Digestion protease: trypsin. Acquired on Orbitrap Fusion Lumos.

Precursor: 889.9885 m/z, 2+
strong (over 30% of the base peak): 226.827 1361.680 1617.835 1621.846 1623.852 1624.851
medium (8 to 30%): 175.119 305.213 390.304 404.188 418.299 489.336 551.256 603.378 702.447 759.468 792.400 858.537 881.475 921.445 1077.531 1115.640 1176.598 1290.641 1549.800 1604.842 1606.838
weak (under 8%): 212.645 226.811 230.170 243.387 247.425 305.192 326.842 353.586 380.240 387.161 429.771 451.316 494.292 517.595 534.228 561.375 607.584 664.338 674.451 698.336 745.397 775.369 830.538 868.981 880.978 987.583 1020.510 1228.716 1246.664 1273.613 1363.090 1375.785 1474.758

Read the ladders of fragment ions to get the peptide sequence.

Neutral mass 1777.962 Da (precursor m/z 889.9885, 2+).

y ions in order from the C-terminus, measured from water plus a proton (19.018):
y1 175.119: +156.101 = R
y(n) 404.188: +229.069 = possibly D + N
y(n) 551.256: +147.068 = F
y(n) 664.338: +113.082 = L/I
y(n) 792.400: +128.062 = Q
y(n) 921.445: +129.045 = E
y(n) 1020.510: +99.065 = V
y(n) 1077.531: +57.021 = G
y(n) 1176.598: +99.067 = V
y(n) 1290.641: +114.043 = N
y(n) 1361.680: +71.039 = A
MH+ - last y ion: 417.29 = L/I with the terminal +304.21

b ions: N-terminus first, starting mass one proton (1.007):
b1 418.299: +417.292 = L/I with the terminal +304.21
b2 489.336: +71.037 = A
b3 603.378: +114.042 = N
b4 702.447: +99.069 = V
b5 759.468: +57.021 = G
b6 858.537: +99.069 = V
b7 987.583: +129.046 = E
b8 1115.640: +128.057 = Q
b9 1228.716: +113.076 = L/I
b10 1375.785: +147.069 = F

Together the steps give (tmtpro)-LANVGVEQLF[gap 229.069]R, with each open stretch written as its mass. Mass does not tell L from I, so L stands for either.

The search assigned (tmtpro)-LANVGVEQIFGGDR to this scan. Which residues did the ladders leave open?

GGD accounts for the 229.069 gap (calc. 229.070).
Calculated mass 1777.965 Da; observed 1777.962 Da.

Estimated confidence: high, 99%
Marked peaks:
y_1: 175.119
tag ion: 305.213
y_4-NH3: 387.161
a_1: 390.304
y_4: 404.188
b_1: 418.299
b_2: 489.336
y_5-NH3: 534.228
y_5: 551.256
b_3: 603.378
y_6: 664.338
a_4: 674.451
b_4: 702.447
b_5: 759.468
y_7-NH3: 775.369
y_7: 792.400
a_6: 830.538
b_6: 858.537
p-H2O^2: 880.978
p-NH3^2: 881.475
y_8: 921.445
b_7: 987.583
y_9: 1020.510
y_10: 1077.531
b_8: 1115.640
y_11: 1176.598
b_9: 1228.716
y_12-NH3: 1273.613
y_12: 1290.641
y_13: 1361.680
b_10: 1375.785